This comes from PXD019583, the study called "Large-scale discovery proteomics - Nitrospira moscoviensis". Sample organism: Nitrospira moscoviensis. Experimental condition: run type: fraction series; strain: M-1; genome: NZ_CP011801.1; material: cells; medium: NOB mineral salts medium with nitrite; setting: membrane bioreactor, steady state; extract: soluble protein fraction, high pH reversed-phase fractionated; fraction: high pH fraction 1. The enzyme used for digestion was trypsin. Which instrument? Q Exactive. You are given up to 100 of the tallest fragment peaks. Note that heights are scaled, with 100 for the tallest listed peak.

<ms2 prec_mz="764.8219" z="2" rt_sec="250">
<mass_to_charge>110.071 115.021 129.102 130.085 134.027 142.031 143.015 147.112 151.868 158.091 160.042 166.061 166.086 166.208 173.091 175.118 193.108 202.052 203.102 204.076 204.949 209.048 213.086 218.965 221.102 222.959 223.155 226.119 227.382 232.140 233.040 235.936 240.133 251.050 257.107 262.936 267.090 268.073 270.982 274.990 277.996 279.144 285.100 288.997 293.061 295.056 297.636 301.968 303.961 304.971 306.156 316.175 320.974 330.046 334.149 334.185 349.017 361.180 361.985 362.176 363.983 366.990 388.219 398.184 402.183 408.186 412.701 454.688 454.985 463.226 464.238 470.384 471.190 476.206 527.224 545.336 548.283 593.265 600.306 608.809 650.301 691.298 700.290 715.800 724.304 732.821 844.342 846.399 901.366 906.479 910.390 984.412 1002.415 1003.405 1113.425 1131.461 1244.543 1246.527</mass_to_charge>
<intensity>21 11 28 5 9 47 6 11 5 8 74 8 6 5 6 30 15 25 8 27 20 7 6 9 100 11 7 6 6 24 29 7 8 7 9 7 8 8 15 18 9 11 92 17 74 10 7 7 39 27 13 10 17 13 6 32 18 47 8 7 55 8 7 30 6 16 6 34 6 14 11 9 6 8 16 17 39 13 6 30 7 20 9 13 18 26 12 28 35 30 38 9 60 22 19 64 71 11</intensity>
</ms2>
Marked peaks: y1 at 175.118; y2 at 232.140; y3 at 361.180; y4 at 476.206; y6 at 700.290; y8 at 844.342; y9 at 901.366; y10 at 1002.415; y11 at 1131.461; y12 at 1244.543; y13++ at 691.298; b2 at 285.100; b3 at 398.184; b4 at 527.224; y1-NH3 at 158.091; y10-H2O at 984.412; y11-H2O at 1113.425; b2-CH4SO at 221.102; b2-H2O at 267.090; b3-CH4SO at 334.185; b4-CH4SO at 463.226; b7-H2O at 724.304; a2 at 257.107; p-CH4SO++ at 732.821; immonium H at 110.071
Top hit: M(ox)HLETGGSSHDEGR - confident
Chemical formula: C59H93N21O25S; Calculated mass: 1527.6372 Da; Precursor error: -5.2 ppm; Matched intensity: 40%; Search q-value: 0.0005; Species: Nitrospira moscoviensis; Observed mass: 1527.629 Da; Residues the ladder does not order: G7-S8, S9-H10